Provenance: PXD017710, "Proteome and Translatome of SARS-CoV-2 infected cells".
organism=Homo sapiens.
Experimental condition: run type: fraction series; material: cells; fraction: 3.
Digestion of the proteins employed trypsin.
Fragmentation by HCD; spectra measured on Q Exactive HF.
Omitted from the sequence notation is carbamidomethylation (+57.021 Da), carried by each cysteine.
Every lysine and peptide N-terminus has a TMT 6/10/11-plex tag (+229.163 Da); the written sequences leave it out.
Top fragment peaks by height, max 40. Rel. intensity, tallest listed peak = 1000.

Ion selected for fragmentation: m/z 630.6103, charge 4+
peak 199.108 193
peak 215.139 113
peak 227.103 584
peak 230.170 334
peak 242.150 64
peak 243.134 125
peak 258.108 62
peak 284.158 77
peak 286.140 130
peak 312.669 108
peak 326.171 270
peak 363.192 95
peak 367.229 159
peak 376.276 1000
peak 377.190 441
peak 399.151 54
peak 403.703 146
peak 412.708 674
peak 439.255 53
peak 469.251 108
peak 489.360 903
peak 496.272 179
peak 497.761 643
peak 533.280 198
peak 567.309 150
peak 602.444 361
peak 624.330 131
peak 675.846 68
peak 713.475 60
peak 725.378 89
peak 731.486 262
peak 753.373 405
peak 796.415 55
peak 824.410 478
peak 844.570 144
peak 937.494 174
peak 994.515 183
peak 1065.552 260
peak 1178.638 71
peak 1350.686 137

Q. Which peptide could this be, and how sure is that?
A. HEAGEALGAIGDPEVLEILK (confidence 99%)

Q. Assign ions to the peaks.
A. int PE-CO 199.108 | int LE-CO 215.139 | int PE 227.103 | cleaved tag 230.170 | int ALG 242.150 | int LE 243.134 | int EAG 258.108 | b3^2 284.158 | int IGD 286.140 | b4^2 312.669 | int PEV 326.171 | b1 367.229 | y1 376.276 | b5^2 377.190 | int GDPE 399.151 | b6-H2O^2 403.703 | b6^2 412.708 | int PEVL 439.255 | b7^2 469.251 | y2 489.360 | b2 496.272 | b8^2 497.761 | b9^2 533.280 | b3 567.309 | y3 602.444 | b4 624.330 | b12^2 675.846 | y4-H2O 713.475 | a5 725.378 | y4 731.486 | b5 753.373 | a6 796.415 | b6 824.410 | y5 844.570 | b7 937.494 | b8 994.515 | b9 1065.552 | b10 1178.638 | b12 1350.686